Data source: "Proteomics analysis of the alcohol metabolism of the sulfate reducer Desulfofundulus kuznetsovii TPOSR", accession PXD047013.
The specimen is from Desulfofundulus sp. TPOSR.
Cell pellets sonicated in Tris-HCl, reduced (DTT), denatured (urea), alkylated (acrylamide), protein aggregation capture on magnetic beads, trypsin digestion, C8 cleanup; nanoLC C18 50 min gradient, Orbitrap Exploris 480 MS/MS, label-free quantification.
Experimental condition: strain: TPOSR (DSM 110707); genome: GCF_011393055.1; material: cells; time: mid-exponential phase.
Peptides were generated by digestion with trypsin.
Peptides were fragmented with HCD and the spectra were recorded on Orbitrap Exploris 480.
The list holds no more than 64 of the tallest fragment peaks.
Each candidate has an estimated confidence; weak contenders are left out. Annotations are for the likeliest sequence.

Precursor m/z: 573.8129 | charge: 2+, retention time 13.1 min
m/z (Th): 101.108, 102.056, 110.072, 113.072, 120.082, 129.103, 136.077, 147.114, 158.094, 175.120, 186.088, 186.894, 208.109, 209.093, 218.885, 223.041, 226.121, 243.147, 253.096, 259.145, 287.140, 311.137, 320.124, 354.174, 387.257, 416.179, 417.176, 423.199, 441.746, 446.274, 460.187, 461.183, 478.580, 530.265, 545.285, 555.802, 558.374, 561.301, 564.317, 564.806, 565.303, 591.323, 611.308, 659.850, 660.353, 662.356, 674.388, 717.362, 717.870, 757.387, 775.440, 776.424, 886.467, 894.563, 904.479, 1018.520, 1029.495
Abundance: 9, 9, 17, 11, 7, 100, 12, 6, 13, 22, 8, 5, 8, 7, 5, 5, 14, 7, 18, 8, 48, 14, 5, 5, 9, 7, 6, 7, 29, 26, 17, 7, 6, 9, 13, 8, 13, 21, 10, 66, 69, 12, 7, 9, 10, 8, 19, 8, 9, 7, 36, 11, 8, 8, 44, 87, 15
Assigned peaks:
y1 +R: 175.120
y4 +SAL: 446.274
y5 +D: 561.301
y6 +L: 674.388
y7 +T: 775.440
y8 +E: 904.479
y9 +N: 1018.520
b2 +KN: 243.147
y1-NH3: 158.094
y8-H2O: 886.467
b2-NH3: 226.121
b3-H2O: 354.174
a1: 101.108
precursor-H2O++: 564.806
precursor-NH3++: 565.303
imm. E: 102.056
Putative IDs: {"KNETLDSALR": "99%"}
Modifications: none | Monoisotopic mass: 1145.6041 Da | Precursor error: +6.3 ppm | Backbone bonds with an ion: 7 of 9 | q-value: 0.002 | Observed mass: 1145.611 Da | Cleavage: one end was not made by the enzyme